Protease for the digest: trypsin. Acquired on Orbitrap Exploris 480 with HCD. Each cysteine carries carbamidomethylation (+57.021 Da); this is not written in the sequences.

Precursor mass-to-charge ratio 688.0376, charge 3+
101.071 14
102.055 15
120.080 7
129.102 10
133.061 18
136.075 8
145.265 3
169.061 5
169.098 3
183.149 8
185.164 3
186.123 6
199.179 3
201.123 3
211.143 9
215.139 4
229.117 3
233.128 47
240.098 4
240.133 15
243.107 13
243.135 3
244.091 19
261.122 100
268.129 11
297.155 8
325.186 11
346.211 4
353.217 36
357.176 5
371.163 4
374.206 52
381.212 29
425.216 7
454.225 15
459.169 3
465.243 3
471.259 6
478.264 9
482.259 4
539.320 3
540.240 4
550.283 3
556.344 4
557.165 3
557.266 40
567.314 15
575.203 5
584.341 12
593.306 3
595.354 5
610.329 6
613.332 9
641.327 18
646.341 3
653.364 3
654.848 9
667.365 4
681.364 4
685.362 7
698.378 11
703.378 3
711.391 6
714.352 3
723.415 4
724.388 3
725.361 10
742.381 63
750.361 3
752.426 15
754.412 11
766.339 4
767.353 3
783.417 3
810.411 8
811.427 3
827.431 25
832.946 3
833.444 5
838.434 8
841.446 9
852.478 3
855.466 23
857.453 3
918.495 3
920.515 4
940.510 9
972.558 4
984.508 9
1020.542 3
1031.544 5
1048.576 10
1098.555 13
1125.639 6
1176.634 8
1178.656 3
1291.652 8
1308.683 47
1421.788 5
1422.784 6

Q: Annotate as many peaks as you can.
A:
m/z 133.06: y2 +GG
m/z 261.12: y3 +Q
m/z 557.27: y6 +PAQ
m/z 685.36: y7 +K
m/z 742.38: y8 +G
m/z 855.47: y9 +L
m/z 984.51: y10 +E
m/z 1098.56: y11 +N
m/z 1308.68: y13 +PL
m/z 654.85: y13++
m/z 711.39: y14++ +L
m/z 841.45: y16++ +PY
m/z 169.06: b2 +[Gln->pyro-Glu]-QG
m/z 268.13: b3 +V
m/z 381.21: b4 +L
m/z 478.26: b5 +P
m/z 641.33: b6 +Y
m/z 754.41: b7 +L
m/z 243.11: y3-H2O
m/z 244.09: y3-NH3
m/z 371.16: y4-H2O
m/z 540.24: y6-NH3
m/z 725.36: y8-NH3
m/z 838.43: y9-NH3
m/z 1291.65: y13-NH3
m/z 646.34: y13-NH3++
m/z 833.44: b8-H2O
m/z 240.13: a3
m/z 353.22: a4
m/z 613.33: a6
m/z 1031.54: parent++
m/z 169.10: int PA
m/z 183.15: int LP-CO
m/z 186.12: int GK
m/z 211.14: int LP
m/z 215.14: int EL-CO
m/z 243.14: int EL
m/z 297.16: int PAQ
m/z 325.19: int PLN
m/z 357.18: int LNE
m/z 374.21: int LPY
m/z 425.22: int PAQQ
m/z 454.23: int PLNE
m/z 471.26: int PYLP
m/z 567.31: int PLNEL
m/z 584.34: int PYLPL
m/z 101.07: imm Q
m/z 102.06: imm E
m/z 136.08: imm Y

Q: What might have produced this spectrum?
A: [Gln->pyro-Glu]-QGVLPYLPLNELGKPAQQGG (confidence 0.99)

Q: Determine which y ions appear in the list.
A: y2, y3, y6, y7, y8, y9, y10, y11, y13, y14 and y16.

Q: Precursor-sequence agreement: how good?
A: The expected m/z is 688.0371, making the error +0.7 ppm.

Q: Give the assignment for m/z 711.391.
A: m/z 711.391 is identified as y14++, representing the last 14 residues (LPLNELGKPAQQGG), charge 2+.

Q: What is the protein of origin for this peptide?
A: Protein HflK (hflK, Q1ME84, Rhizobium johnstonii), residues 341 to 360; number of other genes with the same peptide: 3.